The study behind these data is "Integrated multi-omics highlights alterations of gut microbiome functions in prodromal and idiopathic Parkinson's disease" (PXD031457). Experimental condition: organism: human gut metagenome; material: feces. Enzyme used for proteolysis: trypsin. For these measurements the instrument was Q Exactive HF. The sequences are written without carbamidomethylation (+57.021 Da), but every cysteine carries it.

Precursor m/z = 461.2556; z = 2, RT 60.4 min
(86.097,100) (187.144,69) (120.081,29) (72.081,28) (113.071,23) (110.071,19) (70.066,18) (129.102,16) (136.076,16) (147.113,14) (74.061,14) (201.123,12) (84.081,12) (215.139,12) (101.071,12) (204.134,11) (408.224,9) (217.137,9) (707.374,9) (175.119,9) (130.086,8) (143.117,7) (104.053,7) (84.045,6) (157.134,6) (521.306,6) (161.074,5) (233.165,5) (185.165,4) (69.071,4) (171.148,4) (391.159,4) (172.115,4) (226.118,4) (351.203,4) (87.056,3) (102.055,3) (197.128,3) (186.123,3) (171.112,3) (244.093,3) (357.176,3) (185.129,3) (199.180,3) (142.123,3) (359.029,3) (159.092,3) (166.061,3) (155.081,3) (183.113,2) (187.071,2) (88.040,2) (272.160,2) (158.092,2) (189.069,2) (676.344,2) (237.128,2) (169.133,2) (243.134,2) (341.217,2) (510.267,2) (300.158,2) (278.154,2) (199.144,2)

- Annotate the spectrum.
  147.113 = y1 +K; 204.134 = y2 +G; 351.203 = y3 +F; 408.224 = y4 +G; 521.306 = y5 +I; 707.374 = y7 +GE; 215.139 = b2 +TL; 272.160 = b3 +G; 129.102 = y1-H2O; 130.086 = y1-NH3; 186.123 = y2-H2O; 197.128 = b2-H2O; 74.061 = a1; 187.144 = a2; 143.117 = int LG-CO; 171.112 = int LG; 187.071 = int GE; 243.134 = int EI; 357.176 = int GEIG; 84.045 = E-H2O immonium; 84.081 = K-NH3 immonium; 86.097 = L/I immonium; 102.055 = E immonium; 120.081 = F immonium

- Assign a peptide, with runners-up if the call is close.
  TLGEIGFGK
Est. probability: 99%

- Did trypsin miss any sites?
  Zero missed sites.

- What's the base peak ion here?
  m/z 86.097 is assigned as L/I immonium, that is, the immonium ion of leucine or isoleucine.

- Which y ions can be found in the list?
  y1, y2, y3, y4, y5 and y7.